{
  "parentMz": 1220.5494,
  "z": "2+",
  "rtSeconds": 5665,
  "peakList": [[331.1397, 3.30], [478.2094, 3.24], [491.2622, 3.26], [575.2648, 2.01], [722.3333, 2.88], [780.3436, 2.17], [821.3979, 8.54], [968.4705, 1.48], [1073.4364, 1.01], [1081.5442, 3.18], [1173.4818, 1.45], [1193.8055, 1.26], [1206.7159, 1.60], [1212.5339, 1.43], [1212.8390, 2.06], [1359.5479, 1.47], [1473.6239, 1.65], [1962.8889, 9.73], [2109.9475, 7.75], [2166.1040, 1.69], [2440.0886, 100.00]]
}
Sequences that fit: {"AC[Carbamidomethyl]VFPFVFLGETYEGC[Carbamidomethyl]TTEGR": "probable, 90%"}
PTMs: carbamidomethylation on C2 and carbamidomethylation on C16 | Molecular formula: C109H158N26O34S2 | Bonds covered: 8 of 20 | Order not fixed by the main ion series: A1-V3, G10-E11, T12-R21
Fragment ions: 1173.48 is y10 | 1359.55 is y12 | 1962.89 is y17 | 2109.95 is y18 | 331.14 is b3 | 478.21 is b4 | 575.26 is b5 | 722.33 is b6 | 821.40 is b7 | 968.47 is b8 | 1081.54 is b9 | 2440.09 is p | 491.26 is int(VFPF)

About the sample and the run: The sample was digested using trypsin. Measurements were performed with timsTOF Pro as the instrument.